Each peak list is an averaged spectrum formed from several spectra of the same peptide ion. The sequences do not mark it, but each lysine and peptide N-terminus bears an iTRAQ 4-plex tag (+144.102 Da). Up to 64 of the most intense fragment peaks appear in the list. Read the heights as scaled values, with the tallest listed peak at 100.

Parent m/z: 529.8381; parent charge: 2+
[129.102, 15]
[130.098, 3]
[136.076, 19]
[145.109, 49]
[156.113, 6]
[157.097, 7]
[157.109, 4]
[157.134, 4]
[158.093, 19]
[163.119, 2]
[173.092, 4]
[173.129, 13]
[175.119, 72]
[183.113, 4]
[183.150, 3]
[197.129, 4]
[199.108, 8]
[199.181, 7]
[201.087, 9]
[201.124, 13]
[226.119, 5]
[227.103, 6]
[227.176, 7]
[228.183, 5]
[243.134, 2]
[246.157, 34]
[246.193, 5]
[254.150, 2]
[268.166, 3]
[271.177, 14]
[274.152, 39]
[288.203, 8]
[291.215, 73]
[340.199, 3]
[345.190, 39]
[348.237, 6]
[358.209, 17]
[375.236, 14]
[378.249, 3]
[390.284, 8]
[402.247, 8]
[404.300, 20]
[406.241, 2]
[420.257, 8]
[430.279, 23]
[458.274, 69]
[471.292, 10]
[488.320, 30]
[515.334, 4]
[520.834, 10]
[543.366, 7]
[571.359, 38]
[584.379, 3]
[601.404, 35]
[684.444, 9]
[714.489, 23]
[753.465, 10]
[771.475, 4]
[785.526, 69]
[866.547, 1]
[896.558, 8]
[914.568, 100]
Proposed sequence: EALILSLR (confidence 0.99)
Theoretical neutral mass: 1057.6617 Da
Residues whose order the peaks leave open: none
Peak labels:
175.119,y1
785.526,y7
458.274,b3
145.109,cleaved tag
345.190,b2
274.152,b1
571.359,b4
601.404,y5
246.157,a1
488.320,y4
430.279,a3
714.489,y6
158.093,y1-17
358.209,y3-17
271.177,y2-17
375.236,y3
201.124,int(LS)
173.129,int(LS-28)
520.834,parent-18^2
471.292,y4-17
753.465,b6-18
684.444,b5
288.203,y2
227.176,int(LI)
543.366,a4
199.181,int(LI-28)
771.475,b6
157.109,y1-18
183.113,int(LS-18)
584.379,y5-17
866.547,b7-18

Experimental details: The material is from Plasmodium falciparum. Fragmented using HCD.